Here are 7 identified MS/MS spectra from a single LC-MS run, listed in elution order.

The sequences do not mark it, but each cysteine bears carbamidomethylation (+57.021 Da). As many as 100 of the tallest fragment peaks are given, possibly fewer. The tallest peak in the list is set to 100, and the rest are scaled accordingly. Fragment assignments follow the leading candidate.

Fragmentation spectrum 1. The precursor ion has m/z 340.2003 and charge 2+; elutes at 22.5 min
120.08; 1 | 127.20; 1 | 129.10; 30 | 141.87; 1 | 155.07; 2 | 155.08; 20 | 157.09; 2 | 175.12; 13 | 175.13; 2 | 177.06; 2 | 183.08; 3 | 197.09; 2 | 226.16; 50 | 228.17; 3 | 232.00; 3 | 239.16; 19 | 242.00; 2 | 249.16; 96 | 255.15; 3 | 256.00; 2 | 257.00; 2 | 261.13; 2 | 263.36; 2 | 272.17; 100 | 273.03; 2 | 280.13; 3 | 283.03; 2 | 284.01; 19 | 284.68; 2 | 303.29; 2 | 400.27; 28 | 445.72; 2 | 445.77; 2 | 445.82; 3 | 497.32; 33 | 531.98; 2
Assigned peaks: 175.12 y1+; 272.17 y2+; 400.27 y3+; 497.32 y4+; 249.16 y4++; 284.68 y5++; 183.08 b2+; 280.13 b3+; 255.15 y2-NH3+; 155.08 a2+; 226.16 int(PK)
Call: (-17.03)-QAPKPR 98%

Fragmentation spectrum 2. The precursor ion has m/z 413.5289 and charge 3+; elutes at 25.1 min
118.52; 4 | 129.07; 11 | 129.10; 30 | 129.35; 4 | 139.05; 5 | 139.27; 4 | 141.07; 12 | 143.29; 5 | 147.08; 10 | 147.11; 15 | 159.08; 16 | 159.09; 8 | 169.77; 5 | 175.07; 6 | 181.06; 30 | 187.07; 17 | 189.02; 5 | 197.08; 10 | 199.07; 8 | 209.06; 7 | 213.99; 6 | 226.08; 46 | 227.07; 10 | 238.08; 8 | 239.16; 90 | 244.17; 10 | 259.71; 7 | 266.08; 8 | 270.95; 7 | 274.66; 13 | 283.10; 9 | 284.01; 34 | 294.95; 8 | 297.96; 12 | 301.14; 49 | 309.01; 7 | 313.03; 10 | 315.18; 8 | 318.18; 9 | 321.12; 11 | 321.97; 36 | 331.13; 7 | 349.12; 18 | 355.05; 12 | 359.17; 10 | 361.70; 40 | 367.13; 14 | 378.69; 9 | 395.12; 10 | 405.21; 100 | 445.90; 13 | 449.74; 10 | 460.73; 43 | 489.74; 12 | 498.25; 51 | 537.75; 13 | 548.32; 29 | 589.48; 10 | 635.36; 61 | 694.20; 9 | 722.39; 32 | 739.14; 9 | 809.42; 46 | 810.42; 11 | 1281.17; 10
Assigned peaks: 147.11 y1+; 548.32 y4+; 274.66 y4++; 635.36 y5+; 318.18 y5++; 722.39 y6+; 361.70 y6++; 809.42 y7+; 405.21 y7++; 498.25 y9++; 129.10 y1-H2O+; 460.73 y8-H2O++; 489.74 y9-NH3++; 226.08 b2-H2O+; 227.07 b2-NH3+; 283.10 b3-H2O+; 159.08 int(GE-CO); 187.07 int(GE); 315.18 int(WK); 159.09 immonium W
Call: ENGESSSSWKK 99%

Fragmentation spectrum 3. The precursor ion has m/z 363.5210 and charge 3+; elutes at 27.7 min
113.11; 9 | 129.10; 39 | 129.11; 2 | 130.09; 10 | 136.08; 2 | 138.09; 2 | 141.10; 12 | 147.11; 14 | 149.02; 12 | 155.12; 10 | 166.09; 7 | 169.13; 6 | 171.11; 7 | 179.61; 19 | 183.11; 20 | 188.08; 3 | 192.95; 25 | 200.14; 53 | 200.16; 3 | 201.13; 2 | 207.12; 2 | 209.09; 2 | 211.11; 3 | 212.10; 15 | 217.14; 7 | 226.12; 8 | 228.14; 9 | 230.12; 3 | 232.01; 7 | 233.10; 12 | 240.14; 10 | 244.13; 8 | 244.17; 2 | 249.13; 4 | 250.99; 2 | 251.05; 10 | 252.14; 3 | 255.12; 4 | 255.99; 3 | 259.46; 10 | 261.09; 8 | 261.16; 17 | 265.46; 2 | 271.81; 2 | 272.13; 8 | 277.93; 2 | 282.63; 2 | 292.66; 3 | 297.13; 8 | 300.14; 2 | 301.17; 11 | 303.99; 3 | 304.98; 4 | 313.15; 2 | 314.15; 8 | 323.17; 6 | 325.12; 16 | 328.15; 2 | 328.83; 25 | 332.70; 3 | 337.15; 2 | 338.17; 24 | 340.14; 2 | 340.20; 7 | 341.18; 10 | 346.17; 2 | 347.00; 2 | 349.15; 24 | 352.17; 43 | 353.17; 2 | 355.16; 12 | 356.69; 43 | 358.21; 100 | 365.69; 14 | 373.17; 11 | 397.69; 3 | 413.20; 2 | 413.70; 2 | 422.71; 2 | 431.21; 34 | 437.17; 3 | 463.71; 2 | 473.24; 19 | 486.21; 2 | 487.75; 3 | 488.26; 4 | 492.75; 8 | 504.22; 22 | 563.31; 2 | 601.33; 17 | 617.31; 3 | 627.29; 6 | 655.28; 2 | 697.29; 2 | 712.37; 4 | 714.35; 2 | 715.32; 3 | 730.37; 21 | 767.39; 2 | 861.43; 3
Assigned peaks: 147.11 y1+; 261.16 y2+; 358.21 y3+; 179.61 y3++; 473.24 y4+; 601.33 y5+; 301.17 y5++; 730.37 y6+; 365.69 y6++; 861.43 y7+; 431.21 y7++; 487.75 y8++; 228.14 b2+; 129.10 y1-H2O+; 130.09 y1-NH3+; 244.13 y2-NH3+; 340.20 y3-H2O+; 341.18 y3-NH3+; 292.66 y5-NH3++; 712.37 y6-H2O+; 356.69 y6-H2O++; 211.11 b2-NH3+; 200.14 a2+; 212.10 int(PN); 233.10 int(ME-CO); 261.09 int(ME); 355.16 int(EKD-H2O); 373.17 int(EKD); 504.22 int(MEKD); 488.26 y8++ 13C
Call: NLMEKDPNK 99%

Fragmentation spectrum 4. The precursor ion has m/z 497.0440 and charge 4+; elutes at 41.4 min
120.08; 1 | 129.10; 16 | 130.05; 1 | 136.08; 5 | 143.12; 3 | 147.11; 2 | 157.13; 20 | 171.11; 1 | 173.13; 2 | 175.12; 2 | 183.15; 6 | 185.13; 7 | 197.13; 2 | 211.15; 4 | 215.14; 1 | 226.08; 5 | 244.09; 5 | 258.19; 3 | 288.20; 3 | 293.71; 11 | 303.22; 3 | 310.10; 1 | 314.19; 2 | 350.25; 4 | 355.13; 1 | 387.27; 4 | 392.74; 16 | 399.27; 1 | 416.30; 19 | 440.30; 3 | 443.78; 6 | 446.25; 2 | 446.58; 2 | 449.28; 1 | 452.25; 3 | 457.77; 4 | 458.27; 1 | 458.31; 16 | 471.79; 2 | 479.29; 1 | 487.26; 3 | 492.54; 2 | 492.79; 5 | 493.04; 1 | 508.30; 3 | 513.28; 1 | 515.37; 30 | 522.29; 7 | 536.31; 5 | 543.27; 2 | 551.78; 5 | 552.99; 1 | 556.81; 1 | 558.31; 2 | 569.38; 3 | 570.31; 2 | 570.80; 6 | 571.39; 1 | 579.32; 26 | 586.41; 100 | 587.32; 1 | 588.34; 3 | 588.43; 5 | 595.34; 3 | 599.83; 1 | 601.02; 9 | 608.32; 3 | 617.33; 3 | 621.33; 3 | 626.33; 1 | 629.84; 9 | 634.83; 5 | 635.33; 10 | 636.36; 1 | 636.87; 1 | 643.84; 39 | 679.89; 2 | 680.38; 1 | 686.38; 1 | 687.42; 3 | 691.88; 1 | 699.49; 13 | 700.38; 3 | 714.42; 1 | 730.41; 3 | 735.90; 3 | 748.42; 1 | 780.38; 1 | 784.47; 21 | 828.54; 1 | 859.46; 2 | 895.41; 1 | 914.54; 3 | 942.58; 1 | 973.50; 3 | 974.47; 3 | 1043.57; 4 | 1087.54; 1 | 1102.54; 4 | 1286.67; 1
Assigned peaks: 147.11 y1+; 303.22 y2+; 416.30 y3+; 515.37 y4+; 258.19 y4++; 586.41 y5+; 293.71 y5++; 699.49 y6+; 350.25 y6++; 828.54 y7+; 942.58 y8+; 471.79 y8++; 536.31 y9++; 679.89 y12++; 558.31 y15+++; 601.02 y16+++; 479.29 y17++++; 185.13 b2+; 314.19 b6++; 714.42 b7+; 914.54 b9+; 457.77 b9++; 1043.57 b10+; 522.29 b10++; 579.32 b11++; 1286.67 b12+; 643.84 b12++; 700.38 b13++; 735.90 b14++; 129.10 y1-H2O+; 399.27 y3-NH3+; 569.38 y5-NH3+; 513.28 b10-H2O++; 570.31 b11-H2O++; 570.80 b11-NH3++; 634.83 b12-H2O++; 635.33 b12-NH3++; 157.13 a2+; 492.54 p-H2O++++; 492.79 p-NH3++++; 143.12 int(AV-CO); 171.11 int(AV); 226.08 int(EN-H2O); 244.09 int(EN); 440.30 int(AVLR); 493.04 p-NH3++++ 13C
Call: ALKGKESSIENEIAVLRK 99%

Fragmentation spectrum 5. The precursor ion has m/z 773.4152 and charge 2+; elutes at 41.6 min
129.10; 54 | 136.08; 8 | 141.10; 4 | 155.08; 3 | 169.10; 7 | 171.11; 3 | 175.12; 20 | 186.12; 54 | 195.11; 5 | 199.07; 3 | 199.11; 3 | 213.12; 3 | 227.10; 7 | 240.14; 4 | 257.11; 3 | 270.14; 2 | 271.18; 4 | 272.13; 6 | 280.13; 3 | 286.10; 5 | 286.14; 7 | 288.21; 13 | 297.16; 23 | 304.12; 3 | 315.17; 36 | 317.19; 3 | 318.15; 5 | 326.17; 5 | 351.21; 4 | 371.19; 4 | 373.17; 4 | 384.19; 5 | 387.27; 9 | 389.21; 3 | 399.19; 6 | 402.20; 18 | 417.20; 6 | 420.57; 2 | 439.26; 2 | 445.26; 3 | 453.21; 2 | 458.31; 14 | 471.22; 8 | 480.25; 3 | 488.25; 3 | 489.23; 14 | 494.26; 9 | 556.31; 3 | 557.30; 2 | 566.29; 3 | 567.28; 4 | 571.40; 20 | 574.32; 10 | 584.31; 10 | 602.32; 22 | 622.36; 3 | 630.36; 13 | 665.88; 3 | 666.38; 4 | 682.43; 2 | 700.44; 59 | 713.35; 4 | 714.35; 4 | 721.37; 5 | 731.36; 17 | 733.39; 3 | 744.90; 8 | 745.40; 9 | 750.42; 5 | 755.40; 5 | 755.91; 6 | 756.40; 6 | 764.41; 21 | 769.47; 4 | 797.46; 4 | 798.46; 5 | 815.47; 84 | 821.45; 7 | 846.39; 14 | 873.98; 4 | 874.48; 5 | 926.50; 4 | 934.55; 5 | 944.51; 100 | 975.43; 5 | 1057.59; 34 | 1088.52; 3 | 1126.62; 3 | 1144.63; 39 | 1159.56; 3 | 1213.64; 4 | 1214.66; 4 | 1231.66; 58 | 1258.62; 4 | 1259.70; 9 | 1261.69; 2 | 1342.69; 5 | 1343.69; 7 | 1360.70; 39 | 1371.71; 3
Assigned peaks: 175.12 y1+; 288.21 y2+; 387.27 y3+; 458.31 y4+; 571.40 y5+; 700.44 y6+; 815.47 y7+; 944.51 y8+; 1057.59 y9+; 1144.63 y10+; 1231.66 y11+; 1360.70 y12+; 744.90 y13++; 186.12 b2+; 315.17 b3+; 402.20 b4+; 489.23 b5+; 602.32 b6+; 731.36 b7+; 846.39 b8+; 975.43 b9+; 1088.52 b10+; 1159.56 b11+; 1258.62 b12+; 1371.71 b13+; 271.18 y2-NH3+; 682.43 y6-H2O+; 797.46 y7-H2O+; 926.50 y8-H2O+; 1126.62 y10-H2O+; 1213.64 y11-H2O+; 1342.69 y12-H2O+; 169.10 b2-NH3+; 297.16 b3-H2O+; 384.19 b4-H2O+; 471.22 b5-H2O+; 584.31 b6-H2O+; 713.35 b7-H2O+; 764.41 p-H2O++; 171.11 int(AV); 286.10 int(ESS-H2O); 304.12 int(ESS); 417.20 int(ESSI); 745.40 y13++ 13C; 1343.69 y12-H2O+ 13C
Call: GKESSIEN(+0.98)EIAVLR 99%

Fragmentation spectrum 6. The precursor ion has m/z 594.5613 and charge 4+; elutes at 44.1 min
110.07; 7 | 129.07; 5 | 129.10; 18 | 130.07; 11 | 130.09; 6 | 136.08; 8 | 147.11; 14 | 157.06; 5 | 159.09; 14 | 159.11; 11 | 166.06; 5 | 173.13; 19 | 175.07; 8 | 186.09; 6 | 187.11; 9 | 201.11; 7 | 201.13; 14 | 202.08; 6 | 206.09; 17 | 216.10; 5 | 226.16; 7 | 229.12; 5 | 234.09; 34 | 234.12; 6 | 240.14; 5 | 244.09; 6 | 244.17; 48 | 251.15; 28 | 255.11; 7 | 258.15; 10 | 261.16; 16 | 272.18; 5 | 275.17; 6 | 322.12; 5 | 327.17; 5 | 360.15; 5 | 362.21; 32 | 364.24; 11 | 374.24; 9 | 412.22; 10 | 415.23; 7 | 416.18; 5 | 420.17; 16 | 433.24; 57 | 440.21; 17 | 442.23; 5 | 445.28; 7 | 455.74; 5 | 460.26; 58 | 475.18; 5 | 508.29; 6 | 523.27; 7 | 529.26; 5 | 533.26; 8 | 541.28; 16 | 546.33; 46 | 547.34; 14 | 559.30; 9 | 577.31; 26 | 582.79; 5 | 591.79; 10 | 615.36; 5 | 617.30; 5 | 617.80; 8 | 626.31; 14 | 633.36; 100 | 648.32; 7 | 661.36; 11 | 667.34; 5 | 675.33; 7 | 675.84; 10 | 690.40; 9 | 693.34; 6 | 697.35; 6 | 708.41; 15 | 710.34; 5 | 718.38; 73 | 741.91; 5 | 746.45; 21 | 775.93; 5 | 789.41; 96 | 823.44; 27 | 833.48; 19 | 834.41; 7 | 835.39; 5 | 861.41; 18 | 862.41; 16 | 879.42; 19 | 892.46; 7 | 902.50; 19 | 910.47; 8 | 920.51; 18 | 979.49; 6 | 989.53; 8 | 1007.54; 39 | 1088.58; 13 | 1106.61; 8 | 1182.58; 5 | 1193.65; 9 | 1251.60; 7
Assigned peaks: 147.11 y1+; 275.17 y2+; 362.21 y3+; 433.24 y4+; 546.33 y5+; 633.36 y6+; 746.45 y7+; 833.48 y8+; 920.51 y9+; 1007.54 y10+; 1106.61 y11+; 1193.65 y12+; 834.41 y17++; 251.15 b2+; 364.24 b3+; 508.29 b5+; 708.41 b7+; 823.44 b8+; 412.22 b8++; 910.47 b9+; 455.74 b9++; 1182.58 b12+; 591.79 b12++; 129.10 y1-H2O+; 130.09 y1-NH3+; 258.15 y2-NH3+; 415.23 y4-H2O+; 902.50 y9-H2O+; 989.53 y10-H2O+; 577.31 b6-H2O+; 690.40 b7-H2O+; 892.46 b9-H2O+; 979.49 b10-H2O+; 582.79 b12-H2O++; 1251.60 b13-H2O+; 626.31 b13-H2O++; 675.84 b14-H2O++; 157.06 int(SS-H2O); 159.11 int(SV-CO); 173.13 int(SL-CO); 175.07 int(SS); 186.09 int(NA); 187.11 int(SV); 201.13 int(SL); 202.08 int(SN); 216.10 int(SQ); 229.12 int(LD); 360.15 int(SSNA); 110.07 immonium H
Call: LHLGSSLDSSNASVSSSLSLASQK 99%

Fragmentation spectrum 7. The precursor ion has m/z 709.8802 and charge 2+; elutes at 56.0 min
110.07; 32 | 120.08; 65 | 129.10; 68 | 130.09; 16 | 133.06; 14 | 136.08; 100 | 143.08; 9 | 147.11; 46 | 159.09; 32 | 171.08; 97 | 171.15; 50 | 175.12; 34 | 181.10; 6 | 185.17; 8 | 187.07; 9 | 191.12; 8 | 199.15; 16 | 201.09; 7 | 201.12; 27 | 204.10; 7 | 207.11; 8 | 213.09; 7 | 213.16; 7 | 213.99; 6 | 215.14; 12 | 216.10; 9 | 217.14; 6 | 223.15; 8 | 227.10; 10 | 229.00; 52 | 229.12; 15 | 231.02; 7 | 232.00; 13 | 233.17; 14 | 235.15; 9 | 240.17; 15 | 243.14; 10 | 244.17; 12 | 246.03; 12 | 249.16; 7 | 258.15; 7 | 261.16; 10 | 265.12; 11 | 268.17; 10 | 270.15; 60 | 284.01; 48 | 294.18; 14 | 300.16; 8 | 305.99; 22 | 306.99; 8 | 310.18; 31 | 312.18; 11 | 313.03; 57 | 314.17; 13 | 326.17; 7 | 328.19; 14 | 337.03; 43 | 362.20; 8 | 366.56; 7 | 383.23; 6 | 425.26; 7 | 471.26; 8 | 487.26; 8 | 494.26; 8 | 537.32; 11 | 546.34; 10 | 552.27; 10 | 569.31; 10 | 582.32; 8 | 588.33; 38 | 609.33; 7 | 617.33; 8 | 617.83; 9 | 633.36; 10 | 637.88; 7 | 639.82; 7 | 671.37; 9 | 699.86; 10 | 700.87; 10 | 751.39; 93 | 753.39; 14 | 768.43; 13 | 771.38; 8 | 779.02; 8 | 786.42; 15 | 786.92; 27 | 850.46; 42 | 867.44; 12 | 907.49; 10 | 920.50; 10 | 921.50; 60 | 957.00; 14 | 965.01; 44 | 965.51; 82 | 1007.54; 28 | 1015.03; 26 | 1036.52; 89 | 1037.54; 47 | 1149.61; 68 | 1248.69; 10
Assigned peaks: 175.12 y1+; 312.18 y2+; 425.26 y3+; 588.33 y4+; 751.39 y5+; 850.46 y6+; 921.50 y7+; 1036.52 y8+; 1149.61 y9+; 171.08 b1+; 270.15 b2+; 383.23 b3+; 552.27 b5-NH3+; 143.08 a1+; 700.87 p-H2O++; 300.16 int(LDA); 328.19 int(VLD); 110.07 immonium H; 136.08 immonium Y
Call: (+42.01)-QVLDAVYYLHR 99%

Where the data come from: The sample derives from Homo sapiens. Proteins were subjected to digestion with trypsin. Which fragmentation method? HCD.